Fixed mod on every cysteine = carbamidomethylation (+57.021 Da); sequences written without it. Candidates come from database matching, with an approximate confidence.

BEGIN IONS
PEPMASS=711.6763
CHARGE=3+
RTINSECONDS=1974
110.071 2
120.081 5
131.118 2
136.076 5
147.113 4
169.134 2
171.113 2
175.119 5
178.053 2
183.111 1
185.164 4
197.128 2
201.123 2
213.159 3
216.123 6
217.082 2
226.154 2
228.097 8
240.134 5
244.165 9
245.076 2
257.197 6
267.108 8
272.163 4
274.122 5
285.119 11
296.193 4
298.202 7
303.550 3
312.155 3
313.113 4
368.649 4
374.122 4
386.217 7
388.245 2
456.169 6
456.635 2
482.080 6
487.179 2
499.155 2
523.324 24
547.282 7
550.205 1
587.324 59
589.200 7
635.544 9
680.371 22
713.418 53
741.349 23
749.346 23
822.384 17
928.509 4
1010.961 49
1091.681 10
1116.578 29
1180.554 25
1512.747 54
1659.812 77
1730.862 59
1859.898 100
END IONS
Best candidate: ICEAFGANRYPLPEEPNR (confidence 0.90)
Elemental formula: C93H141N27O29S | Monoisotopic mass: 2132.0109 Da | Precursor mass error: -1.8 ppm | Matched intensity: 42% | Bond coverage: 7 of 17 | Protein: V-type proton ATPase subunit a (CHLRE_04g220350v5, A0A2K3DU84) | Residues: 280-297 | Order not shown by the fragments: I1-C2, G6-L12, P13-E15, P16-N17
Annotated peaks: imm F (120.08), imm Y (136.08), y(1) (175.12), b(2) (274.12), y(3) (386.22), y(6) (741.35), y(13) (1512.75), y(14) (1659.81), y(15) (1730.86), y(16) (1859.90)

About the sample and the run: The sample under study is from Chlamydomonas reinhardtii. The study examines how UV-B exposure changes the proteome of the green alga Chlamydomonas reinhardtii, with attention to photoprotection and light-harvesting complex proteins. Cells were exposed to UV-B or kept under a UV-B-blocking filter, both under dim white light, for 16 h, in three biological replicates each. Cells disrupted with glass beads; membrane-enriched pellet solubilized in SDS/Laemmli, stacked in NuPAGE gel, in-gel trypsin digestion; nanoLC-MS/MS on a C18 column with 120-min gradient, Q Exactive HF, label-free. Proteins were digested with trypsin. The mass spectrometer used for acquisition was Q Exactive HF.